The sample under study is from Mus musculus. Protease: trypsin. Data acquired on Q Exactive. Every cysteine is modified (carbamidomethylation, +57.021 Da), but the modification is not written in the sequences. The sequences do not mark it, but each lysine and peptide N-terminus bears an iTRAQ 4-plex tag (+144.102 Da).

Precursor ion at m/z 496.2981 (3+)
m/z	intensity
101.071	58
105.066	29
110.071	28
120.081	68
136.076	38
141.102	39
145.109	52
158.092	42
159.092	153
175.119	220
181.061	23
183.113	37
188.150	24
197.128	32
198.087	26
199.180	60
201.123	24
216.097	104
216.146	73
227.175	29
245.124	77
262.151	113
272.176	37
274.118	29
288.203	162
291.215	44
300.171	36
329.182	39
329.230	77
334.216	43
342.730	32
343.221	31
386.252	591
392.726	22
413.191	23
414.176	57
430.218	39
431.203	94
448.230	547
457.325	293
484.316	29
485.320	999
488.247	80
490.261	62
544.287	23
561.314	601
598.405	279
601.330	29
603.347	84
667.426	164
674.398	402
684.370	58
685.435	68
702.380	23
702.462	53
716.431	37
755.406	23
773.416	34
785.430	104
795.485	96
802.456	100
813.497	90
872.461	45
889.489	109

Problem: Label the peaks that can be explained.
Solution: 175.119 = y1; 262.151 = y2; 448.230 = y3; 561.314 = y4; 674.398 = y5; 802.456 = y6; 889.489 = y7; 216.146 = b1; 329.230 = b2; 386.252 = b3; 485.320 = b4; 598.405 = b5; 685.435 = b6; 813.497 = b7; 158.092 = y1-NH3; 245.124 = y2-NH3; 430.218 = y3-H2O; 431.203 = y3-NH3; 544.287 = y4-NH3; 785.430 = y6-NH3; 392.726 = y6-H2O^2; 872.461 = y7-NH3; 667.426 = b6-H2O; 795.485 = b7-H2O; 188.150 = a1; 457.325 = a4; 183.113 = LS-H2O internal; 198.087 = SQ-H2O internal; 199.180 = LI-CO internal; 201.123 = LS internal; 216.097 = SQ internal; 227.175 = LI internal; 272.176 = IW-CO internal; 274.118 = WS internal; 300.171 = IW internal; 329.182 = LSQ internal; 101.071 = immonium Q; 159.092 = immonium W; 145.109 = cleaved tag

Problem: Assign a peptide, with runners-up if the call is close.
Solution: ALGVLSQLIWSR, probability 99%

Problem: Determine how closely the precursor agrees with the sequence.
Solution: The calculated m/z comes out at 496.3003, for an error of -4.3 ppm.

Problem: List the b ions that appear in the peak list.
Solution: b1, b2, b3, b4, b5, b6 and b7.